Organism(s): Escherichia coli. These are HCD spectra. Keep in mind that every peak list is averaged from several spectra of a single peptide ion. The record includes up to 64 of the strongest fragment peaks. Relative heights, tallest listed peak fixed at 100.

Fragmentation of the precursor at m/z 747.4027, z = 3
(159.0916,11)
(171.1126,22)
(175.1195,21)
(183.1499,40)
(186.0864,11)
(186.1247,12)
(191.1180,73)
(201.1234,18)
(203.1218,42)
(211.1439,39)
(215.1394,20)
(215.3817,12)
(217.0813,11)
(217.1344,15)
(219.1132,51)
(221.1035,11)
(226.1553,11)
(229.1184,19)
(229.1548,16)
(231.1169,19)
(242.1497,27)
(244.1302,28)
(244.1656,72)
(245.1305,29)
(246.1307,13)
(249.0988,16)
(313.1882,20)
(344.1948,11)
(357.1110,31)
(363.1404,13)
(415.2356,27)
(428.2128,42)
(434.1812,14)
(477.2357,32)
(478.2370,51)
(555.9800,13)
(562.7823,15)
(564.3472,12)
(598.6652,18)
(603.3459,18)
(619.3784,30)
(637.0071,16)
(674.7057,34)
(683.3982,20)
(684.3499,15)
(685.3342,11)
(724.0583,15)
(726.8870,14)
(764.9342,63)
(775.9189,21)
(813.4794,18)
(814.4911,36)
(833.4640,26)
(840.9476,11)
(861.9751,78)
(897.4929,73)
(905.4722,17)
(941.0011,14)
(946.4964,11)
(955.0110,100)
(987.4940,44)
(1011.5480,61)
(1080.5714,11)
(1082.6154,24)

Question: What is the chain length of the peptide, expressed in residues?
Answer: Its length is 20 residues.

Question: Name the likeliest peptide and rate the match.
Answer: AFLDAGHYQPLRDAIVGQLR
Confidence: secure, 99%
Other contenders: nothing close

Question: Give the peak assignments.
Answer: {"175.1195": "y1 +R", "619.3784": "y11^2", "683.3982": "y12^2 +Q", "764.9342": "y13^2 +Y", "833.4640": "y14^2 +H", "861.9751": "y15^2 +G", "897.4929": "y16^2 +A", "955.0110": "y17^2 +D", "637.0071": "y17^3", "1011.5480": "y18^2 +L", "674.7057": "y18^3", "219.1132": "b2 +AF", "946.4964": "y17-NH3^2", "191.1180": "a2"}